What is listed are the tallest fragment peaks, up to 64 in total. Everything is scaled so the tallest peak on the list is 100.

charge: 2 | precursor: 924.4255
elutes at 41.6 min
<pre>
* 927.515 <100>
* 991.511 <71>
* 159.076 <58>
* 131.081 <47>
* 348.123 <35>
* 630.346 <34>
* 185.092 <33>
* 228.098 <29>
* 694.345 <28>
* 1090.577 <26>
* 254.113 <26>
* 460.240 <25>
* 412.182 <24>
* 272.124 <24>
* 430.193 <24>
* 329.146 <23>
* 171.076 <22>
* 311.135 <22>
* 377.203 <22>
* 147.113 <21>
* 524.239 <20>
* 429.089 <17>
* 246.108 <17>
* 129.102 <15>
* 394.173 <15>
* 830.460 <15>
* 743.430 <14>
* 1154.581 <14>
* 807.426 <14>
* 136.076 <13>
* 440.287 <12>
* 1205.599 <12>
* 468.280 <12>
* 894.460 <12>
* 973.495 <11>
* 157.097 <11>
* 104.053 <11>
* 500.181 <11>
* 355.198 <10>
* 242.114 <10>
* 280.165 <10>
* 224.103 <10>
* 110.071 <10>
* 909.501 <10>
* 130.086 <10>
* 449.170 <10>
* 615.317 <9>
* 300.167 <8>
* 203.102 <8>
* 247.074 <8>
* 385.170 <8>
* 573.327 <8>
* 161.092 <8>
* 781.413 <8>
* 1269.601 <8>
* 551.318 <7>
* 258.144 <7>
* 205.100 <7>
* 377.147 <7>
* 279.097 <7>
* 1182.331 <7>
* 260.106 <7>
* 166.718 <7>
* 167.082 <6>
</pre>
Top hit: SASTTMDYPSLGLM(+15.99)TEK (0.99)
Theoretical neutral mass: 1846.8329 Da
Share of listed intensity explained: 68%
Bond coverage: 11 of 16
Protein: Integrin beta-3 (ITGB3, P05106)
Location: 308-324
Measured neutral mass: 1846.836 Da
Residues whose order the peaks leave open: S1-A2, T4-M6, G12-L13, T15-E16
Assignments: 104.053 -> imm M, 129.102 -> y1-H2O, 130.086 -> y1-NH3, 131.081 -> a2, 136.076 -> imm Y, 147.113 -> y1, 159.076 -> b2, 228.098 -> b3-H2O, 246.108 -> b3, 258.144 -> y2-H2O, 329.146 -> b4-H2O, 348.123 -> int(TMD), 355.198 -> int(PSLG), 377.203 -> y3, 430.193 -> b5-H2O, 449.170 -> int(TTMD), 460.240 -> y4-CH4SO, 468.280 -> int(PSLGL), 524.239 -> y4, 573.327 -> y5-CH4SO, 615.317 -> int(PSLGLM(+15.99)), 630.346 -> y6-CH4SO, 694.345 -> y6, 743.430 -> y7-CH4SO, 807.426 -> y7, 830.460 -> y8-CH4SO, 894.460 -> y8, 927.515 -> y9-CH4SO, 973.495 -> y9-H2O, 991.511 -> y9, 1090.577 -> y10-CH4SO, 1154.581 -> y10, 1205.599 -> y11-CH4SO, 1269.601 -> y11

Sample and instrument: This sample is of Homo sapiens origin. Sample conditions: clinical group: histologically normal; time: adult; material: platelets; extract: basic reversed-phase peptide fractionation; method: basic reversed-phase fractionation, LTQ Orbitrap Velos; fraction: 11. The data were collected using HCD fragmentation.